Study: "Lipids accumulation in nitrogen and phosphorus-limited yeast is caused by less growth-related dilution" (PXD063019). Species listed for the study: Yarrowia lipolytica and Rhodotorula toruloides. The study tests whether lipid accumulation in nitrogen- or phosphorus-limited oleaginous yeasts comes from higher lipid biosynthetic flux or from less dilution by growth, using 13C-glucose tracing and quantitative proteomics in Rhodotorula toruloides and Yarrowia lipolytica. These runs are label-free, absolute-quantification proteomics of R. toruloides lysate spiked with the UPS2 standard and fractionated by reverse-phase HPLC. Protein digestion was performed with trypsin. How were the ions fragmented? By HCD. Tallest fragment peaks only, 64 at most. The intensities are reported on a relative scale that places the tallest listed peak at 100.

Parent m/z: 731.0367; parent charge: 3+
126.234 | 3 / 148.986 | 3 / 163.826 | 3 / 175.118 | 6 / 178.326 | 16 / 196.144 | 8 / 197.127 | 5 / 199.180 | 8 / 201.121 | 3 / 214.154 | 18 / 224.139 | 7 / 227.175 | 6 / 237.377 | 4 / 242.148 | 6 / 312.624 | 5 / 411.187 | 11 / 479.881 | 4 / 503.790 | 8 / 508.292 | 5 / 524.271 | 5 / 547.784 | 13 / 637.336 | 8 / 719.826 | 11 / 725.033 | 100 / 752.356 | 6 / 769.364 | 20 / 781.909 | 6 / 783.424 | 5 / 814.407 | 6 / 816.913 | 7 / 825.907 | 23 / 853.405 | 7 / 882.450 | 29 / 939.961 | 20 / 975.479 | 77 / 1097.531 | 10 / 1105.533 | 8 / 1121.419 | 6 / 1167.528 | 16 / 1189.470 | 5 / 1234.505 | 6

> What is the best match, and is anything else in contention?
QIADLIVRDGGEATDEYAVR (prob. 99%)

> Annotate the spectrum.
725.033 [precursor-H2O+++], 975.479 [y18++], 882.450 [y16++], 825.907 [y15++], 769.364 [y14++], 939.961 [y17++], 214.154 [a2], 1167.528 [y11], 719.826 [y13++], 411.187 [b4-NH3], 637.336 [y5], 199.180 [internal-LI-CO], 503.790 [b9-H2O++], 853.405 [y7], 224.139 [b2-H2O], 175.118 [y1], 752.356 [y6], 227.175 [internal-LI], 242.148 [b2], 524.271 [b5-NH3], 508.292 [y4]

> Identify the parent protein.
Ammonium-dependent carbamoyl phosphate synthetase (RHTO0S_01e12508g, A0A061AEN9, Rhodotorula toruloides), residues 577 to 596; the same sequence is also encoded elsewhere (other genes: 2).

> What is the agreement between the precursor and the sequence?
From the calculated m/z, 731.0378, an error of -1.6 ppm follows.

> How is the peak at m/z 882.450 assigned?
Peak at m/z 882.450, assigned y16++: the last 16 residues (LIVRDGGEATDEYAVR), charge 2+.

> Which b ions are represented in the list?
b2.